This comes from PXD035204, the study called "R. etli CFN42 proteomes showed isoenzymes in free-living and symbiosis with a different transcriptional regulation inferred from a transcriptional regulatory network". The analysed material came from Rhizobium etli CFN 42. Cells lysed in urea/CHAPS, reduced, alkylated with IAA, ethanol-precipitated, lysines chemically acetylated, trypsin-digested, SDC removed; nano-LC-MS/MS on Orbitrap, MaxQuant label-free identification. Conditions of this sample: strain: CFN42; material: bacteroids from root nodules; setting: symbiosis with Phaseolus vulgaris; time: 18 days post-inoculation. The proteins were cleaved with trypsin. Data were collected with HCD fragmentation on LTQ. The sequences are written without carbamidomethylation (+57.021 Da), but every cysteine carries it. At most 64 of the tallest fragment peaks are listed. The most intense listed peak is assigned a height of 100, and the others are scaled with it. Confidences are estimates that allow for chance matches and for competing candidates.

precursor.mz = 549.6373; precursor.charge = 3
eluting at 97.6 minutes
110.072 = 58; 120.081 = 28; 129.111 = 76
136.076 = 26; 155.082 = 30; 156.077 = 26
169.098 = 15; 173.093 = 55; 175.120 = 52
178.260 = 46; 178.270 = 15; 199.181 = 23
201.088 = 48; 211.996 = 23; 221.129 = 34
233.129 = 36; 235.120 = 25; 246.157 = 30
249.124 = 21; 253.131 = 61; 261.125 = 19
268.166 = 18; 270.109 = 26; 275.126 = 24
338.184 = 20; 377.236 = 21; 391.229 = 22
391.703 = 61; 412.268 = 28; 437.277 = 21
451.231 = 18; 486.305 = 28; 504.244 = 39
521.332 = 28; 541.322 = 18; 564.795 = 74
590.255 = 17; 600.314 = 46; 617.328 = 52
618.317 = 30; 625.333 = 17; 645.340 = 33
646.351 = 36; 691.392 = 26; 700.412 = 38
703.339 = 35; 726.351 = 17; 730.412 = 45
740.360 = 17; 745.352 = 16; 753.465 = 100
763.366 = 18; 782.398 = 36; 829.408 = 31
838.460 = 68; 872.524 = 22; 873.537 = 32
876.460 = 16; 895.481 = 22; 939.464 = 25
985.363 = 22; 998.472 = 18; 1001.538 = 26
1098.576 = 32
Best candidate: RLAAHPYFQQLFR
Match confidence: 99%
Lower-ranked matches: none found
Modifications: none
Elemental formula: C78H115N23O17
Explained intensity: 17%
Protein match: Multidrug ABC transporter, ATP-binding and permease protein (RHE_PE00035, Q2K030)
Protein's organism: Rhizobium etli
Assignments:
838.460 → y6
110.072 → imm(H)
175.120 → y1
1098.576 → y8
618.317 → y9++
120.081 → imm(F)
412.268 → b4
691.392 → y5
136.076 → imm(Y)